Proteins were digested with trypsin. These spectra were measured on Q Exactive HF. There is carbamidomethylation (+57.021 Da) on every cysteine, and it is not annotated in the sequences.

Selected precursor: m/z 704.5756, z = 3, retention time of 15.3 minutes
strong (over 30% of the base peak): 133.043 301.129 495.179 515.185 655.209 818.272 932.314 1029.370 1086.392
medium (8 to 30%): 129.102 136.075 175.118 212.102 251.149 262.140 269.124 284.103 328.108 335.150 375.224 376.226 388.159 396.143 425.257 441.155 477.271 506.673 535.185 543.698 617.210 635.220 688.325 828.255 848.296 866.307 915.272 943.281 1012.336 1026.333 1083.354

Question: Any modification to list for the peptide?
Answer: Nope.

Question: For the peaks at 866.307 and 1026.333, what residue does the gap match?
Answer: Observed 160.026, residue mass 160.031, matched to cysteine (C) with carbamidomethylation.

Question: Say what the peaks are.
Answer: 175.12 y(1), 335.15 y(2), 495.18 y(3), 655.21 y(4), 328.11 y(4)^2+, 818.27 y(5), 932.31 y(6), 1029.37 y(7), 515.19 y(7)^2+, 1086.39 y(8), 543.70 y(8)^2+, 301.13 b(2), 388.16 b(3), 635.22 b(5), 866.31 b(8), 1026.33 b(9), 1083.35 b(10), 1012.34 y(7)-NH3, 506.67 y(7)-NH3^2+, 535.19 y(8)-NH3^2+, 617.21 b(5)-H2O, 848.30 b(8)-H2O, 212.10 PN internal, 269.12 GPN internal, 133.04 immonium C(cam), 136.08 immonium Y

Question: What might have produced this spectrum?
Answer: YHSCSGSSCGPNYCCCR
ID confidence: 90%

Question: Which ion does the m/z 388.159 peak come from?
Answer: Assignment for m/z 388.159: b(3), i.e. the first 3 residues (YHS), charge 1+.

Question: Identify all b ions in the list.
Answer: b2, b3, b5, b8, b9 and b10.

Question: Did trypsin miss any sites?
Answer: No.

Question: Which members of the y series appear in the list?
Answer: y1, y2, y3, y4, y5, y6, y7 and y8.